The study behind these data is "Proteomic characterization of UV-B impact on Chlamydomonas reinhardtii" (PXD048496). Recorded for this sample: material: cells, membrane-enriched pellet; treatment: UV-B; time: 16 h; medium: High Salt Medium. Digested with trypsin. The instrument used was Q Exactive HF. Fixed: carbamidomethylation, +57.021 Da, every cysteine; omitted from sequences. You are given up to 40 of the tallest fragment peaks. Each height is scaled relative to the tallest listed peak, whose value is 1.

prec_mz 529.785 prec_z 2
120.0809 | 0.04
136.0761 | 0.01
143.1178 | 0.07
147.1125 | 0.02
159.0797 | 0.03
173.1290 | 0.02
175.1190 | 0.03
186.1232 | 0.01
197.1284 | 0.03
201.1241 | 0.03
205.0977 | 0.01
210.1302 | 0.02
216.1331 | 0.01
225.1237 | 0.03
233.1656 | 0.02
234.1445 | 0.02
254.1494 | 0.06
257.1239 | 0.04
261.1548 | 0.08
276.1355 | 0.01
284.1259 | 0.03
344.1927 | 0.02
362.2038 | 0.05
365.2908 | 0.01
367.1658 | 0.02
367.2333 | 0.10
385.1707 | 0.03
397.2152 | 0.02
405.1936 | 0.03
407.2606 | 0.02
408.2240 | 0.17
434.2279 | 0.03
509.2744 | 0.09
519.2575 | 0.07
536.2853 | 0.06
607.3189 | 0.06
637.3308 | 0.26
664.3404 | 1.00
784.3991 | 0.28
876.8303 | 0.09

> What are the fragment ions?
y1 +K = 147.1125 | y3 +GG = 261.1548 | y4 +F = 408.2240 | y5 +Q = 536.2853 | y6 +A = 607.3189 | y7 +G = 664.3404 | b2 +(pyro)-QL = 225.1237 | y2-H2O = 186.1232 | y5-NH3 = 519.2575 | a2 = 197.1284 | a3 = 254.1494 | int FG = 205.0977 | int GAQ = 257.1239 | int QF = 276.1355 | F immonium = 120.0809

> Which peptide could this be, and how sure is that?
1. (pyro)-QLGIGAQFGGK [confident]
Further peaks fit a co-eluting peptide: ASLFGAFGASK/2 at m/z 528.28, with y2 = 234.1445 | y4 = 362.2038 | y5 = 509.2744 | y7 = 637.3308 | y8 = 784.3991